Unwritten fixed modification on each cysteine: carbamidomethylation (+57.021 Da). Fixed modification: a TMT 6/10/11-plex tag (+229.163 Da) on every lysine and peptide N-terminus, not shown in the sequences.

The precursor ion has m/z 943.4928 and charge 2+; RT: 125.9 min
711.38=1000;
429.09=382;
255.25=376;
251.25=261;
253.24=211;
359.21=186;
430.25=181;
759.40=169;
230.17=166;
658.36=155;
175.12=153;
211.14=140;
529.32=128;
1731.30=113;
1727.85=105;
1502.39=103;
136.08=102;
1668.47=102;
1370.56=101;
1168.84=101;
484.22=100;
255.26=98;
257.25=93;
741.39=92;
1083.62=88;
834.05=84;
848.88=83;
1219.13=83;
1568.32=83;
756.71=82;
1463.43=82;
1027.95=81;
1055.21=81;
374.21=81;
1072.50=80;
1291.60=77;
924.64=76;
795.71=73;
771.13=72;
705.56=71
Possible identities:
1. EAVETITSDPLYYR: 99%
Chemical formula: C82[13C]4H133N18[15N]O28
Precursor error: +2.0 ppm
Share of listed intensity explained: 43%
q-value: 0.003
Observed mass: 1884.971 Da
Order not shown by the fragments: I6-D9, P10-Y13
Matched peaks: 175.12 y1 +R, 711.38 y5, 359.21 b1 +E, 430.25 b2 +A, 529.32 b3 +V, 658.36 b4 +E, 759.40 b5 +T, 484.22 y3-NH3, 741.39 b5-H2O, 374.21 int. PLY, 136.08 imm(Y), 230.17 intact tag

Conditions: Source species: Cyprinodon variegatus. Experimental condition: run type: fraction series; material: liver; sex: male; TMT mix: 5 ethinyl estradiol 100 ng/L pools and 5 solvent control (DMSO) pools; time: 7 days exposure. Proteolytic enzyme: trypsin. What were the spectra measured on? LTQ Orbitrap Elite.